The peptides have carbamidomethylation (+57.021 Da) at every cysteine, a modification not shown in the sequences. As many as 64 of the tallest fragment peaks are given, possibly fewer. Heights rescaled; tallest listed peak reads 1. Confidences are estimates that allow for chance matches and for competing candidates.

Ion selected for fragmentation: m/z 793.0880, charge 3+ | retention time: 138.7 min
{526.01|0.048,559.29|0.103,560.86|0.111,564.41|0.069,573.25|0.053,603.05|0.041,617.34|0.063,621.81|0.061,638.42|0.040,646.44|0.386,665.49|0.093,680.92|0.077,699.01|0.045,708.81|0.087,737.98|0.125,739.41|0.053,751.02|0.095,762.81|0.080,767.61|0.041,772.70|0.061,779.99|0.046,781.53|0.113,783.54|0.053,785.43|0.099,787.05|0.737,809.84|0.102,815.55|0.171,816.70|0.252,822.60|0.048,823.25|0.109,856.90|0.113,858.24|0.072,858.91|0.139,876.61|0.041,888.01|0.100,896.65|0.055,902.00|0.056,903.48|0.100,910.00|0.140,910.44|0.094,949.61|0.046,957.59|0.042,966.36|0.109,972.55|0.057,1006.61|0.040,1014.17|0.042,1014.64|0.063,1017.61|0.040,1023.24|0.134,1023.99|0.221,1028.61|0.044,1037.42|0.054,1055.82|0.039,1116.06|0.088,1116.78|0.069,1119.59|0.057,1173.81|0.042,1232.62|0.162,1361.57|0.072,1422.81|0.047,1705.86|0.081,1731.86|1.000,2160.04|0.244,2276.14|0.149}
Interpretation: FSDNDKAVEILQNSGISILDAK (confidence 99%)
Molecular formula: C103H169N27O37; Monoisotopic mass: 2376.2173 Da; Mass error: +10.5 ppm; Share of listed intensity explained: 54%; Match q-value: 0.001; Species: Desulfonema magnum; Measured neutral mass: 2376.242 Da
Peak annotations: y5 559.29; y6 646.44; y9 903.48; y10 1017.61; y11++ 573.25; y14++ 751.02; b10 1119.59; b11 1232.62; b12++ 680.92; b13++ 737.98; b14++ 781.53; b15++ 809.84; b16 1731.86; b17++ 910.00; b18++ 966.36; b19++ 1023.24; b20 2160.04; y11-H2O++ 564.41; b19-H2O++ 1014.17; b21++ or y21++ 1116.06; prec-H2O+++ 787.05

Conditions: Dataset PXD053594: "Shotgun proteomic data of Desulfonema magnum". Sample origin: Desulfonema magnum str. Montpellier. Sample conditions: material: cells; medium: fumarate; extract: whole-cell lysate, in-solution tryptic digest (shotgun). Proteolysis: trypsin. MS/MS acquired on Bruker Daltonics amaZon series. Fragments were measured at unit resolution, so match them within 0.5 m/z.